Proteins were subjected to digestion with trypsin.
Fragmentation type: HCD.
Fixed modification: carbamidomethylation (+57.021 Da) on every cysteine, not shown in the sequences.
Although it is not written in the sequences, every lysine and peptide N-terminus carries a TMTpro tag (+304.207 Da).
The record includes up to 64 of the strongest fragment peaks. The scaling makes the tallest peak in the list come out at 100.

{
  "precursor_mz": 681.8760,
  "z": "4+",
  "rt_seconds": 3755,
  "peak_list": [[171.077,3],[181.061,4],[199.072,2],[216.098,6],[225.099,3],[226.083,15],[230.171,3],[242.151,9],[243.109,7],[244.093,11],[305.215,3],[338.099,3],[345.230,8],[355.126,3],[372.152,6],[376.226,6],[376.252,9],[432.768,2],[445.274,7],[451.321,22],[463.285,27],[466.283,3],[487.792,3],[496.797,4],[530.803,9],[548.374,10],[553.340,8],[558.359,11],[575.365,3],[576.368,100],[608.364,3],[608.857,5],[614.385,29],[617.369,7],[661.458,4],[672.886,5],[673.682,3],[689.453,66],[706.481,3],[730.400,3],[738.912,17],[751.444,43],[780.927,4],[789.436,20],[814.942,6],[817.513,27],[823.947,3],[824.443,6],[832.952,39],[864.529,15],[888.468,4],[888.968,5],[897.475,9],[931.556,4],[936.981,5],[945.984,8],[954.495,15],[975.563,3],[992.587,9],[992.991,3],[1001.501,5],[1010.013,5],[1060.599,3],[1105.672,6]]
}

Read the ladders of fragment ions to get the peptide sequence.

The neutral mass is 2723.475 Da for the 4+ precursor at m/z 681.8760.

The y-ion series, read from the C-terminus, with a start of 19.018 (water plus a proton):
y1 451.321: +432.303 = K(+304.21)
y2 614.385: +163.064 = Y
y3 751.444: +137.059 = H
y4 864.529: +113.085 = L/I
y5 992.587: +128.058 = Q
y6 1105.672: +113.085 = L/I
From the last y ion to the whole peptide (MH+): 1618.81 = a stretch of undetermined residues

Here is the b series, read from the N-terminus and starting from a proton (1.007):
b1 376.252: +375.245 = A with the terminal +304.21
b2 463.285: +87.033 = S
b3 576.368: +113.083 = L/I
b4 689.453: +113.085 = L/I
b5 817.513: +128.060 = Q
b6 931.556: +114.043 = N
b7 1060.599: +129.043 = E

From b 1060.599, y 1105.672 and the neutral mass: 559.22 = a stretch of undetermined residues

Partial sequence: ASLLQNE[559.22 Da]LQLHYK. L is written for L/I.

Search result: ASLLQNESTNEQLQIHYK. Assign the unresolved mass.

STNEQ weighs 559.224, for the gap of 559.22.
Its calculated mass is 2723.474 Da, and the precursor gives 2723.475.

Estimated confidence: 99%
Annotated peaks: 451.32 y1, 614.39 y2, 751.44 y3, 376.23 y3^2+, 864.53 y4, 432.77 y4^2+, 992.59 y5, 496.80 y5^2+, 1105.67 y6, 553.34 y6^2+, 617.37 y7^2+, 738.91 y9^2+, 789.44 y10^2+, 832.95 y11^2+, 897.48 y12^2+, 954.50 y13^2+, 376.25 b1, 463.29 b2, 576.37 b3, 689.45 b4, 817.51 b5, 931.56 b6, 1060.60 b7, 975.56 y5-NH3, 608.86 y7-NH3^2+, 672.89 y8-H2O^2+, 730.40 y9-NH3^2+, 780.93 y10-NH3^2+, 823.95 y11-H2O^2+, 824.44 y11-NH3^2+, 888.47 y12-H2O^2+, 888.97 y12-NH3^2+, 945.98 y13-NH3^2+, 1010.01 y14-NH3^2+, 445.27 b2-H2O, 558.36 b3-H2O, 548.37 a3, 661.46 a4, 216.10 int. TN, 226.08 int. NE-H2O, 242.15 int. LQ, 243.11 int. QN, 244.09 int. NE, 372.15 int. QNE, 305.22 intact tag